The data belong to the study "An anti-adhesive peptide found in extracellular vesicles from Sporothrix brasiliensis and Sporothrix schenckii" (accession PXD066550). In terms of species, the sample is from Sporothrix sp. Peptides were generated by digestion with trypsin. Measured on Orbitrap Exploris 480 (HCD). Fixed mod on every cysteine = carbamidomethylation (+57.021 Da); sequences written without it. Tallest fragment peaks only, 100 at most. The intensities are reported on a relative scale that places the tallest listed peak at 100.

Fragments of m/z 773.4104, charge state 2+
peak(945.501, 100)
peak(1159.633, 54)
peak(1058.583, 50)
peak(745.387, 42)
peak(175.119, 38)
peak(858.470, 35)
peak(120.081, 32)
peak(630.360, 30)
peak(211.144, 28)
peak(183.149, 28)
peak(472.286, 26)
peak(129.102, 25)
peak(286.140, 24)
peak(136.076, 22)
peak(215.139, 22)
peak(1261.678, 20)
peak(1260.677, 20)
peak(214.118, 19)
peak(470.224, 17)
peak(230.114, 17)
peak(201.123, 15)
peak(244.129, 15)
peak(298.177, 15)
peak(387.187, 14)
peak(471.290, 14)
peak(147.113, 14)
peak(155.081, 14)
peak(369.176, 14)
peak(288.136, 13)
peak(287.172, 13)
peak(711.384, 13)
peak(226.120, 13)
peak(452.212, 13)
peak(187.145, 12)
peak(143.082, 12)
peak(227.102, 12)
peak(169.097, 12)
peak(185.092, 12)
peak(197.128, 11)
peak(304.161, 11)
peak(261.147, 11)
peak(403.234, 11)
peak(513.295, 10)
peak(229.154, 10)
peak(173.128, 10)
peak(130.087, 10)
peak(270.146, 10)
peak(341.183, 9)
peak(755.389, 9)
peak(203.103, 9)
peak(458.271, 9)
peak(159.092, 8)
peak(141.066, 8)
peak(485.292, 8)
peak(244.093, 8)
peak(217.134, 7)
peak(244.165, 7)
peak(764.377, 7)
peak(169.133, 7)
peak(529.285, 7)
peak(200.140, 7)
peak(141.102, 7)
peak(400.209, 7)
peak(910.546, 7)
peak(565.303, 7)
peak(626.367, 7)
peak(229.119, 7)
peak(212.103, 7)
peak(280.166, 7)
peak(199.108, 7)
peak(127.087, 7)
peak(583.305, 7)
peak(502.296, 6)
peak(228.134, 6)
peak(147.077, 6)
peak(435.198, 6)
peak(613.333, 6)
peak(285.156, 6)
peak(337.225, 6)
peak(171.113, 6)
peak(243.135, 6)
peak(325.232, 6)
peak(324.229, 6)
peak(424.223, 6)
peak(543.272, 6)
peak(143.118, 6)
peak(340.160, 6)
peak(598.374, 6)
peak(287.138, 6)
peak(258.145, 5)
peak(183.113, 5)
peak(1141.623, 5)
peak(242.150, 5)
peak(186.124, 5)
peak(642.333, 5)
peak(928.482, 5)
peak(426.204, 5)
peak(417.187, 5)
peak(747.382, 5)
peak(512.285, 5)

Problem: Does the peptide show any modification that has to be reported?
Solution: The answer is no.

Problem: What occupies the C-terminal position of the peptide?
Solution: The residue is arginine (R).

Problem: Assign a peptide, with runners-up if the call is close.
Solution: GDLTTLSLDQVVER
Reliability: almost certain, 99%

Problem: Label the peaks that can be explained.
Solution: 945.501 (y8); 1159.633 (y10); 1058.583 (y9); 745.387 (y6); 175.119 (y1); 858.470 (y7); 630.360 (y5); 286.140 (b3); 1261.678 (y11 isotope); 1260.677 (y11); 470.224 (b5-H2O); 387.187 (b4); 369.176 (b4-H2O); 304.161 (y2); 403.234 (y3); 583.305 (b6-H2O); 502.296 (y4); 613.333 (y5-NH3); 287.138 (y2-NH3); 258.145 (a3); 1141.623 (y10-H2O); 928.482 (y8-NH3)

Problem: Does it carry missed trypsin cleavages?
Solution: Count: 0.

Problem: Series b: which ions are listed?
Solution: b3 and b4.

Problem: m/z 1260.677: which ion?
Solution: m/z: 1260.677 | Ion: y11 | Description: the last 11 residues (TTLSLDQVVER), charge 1+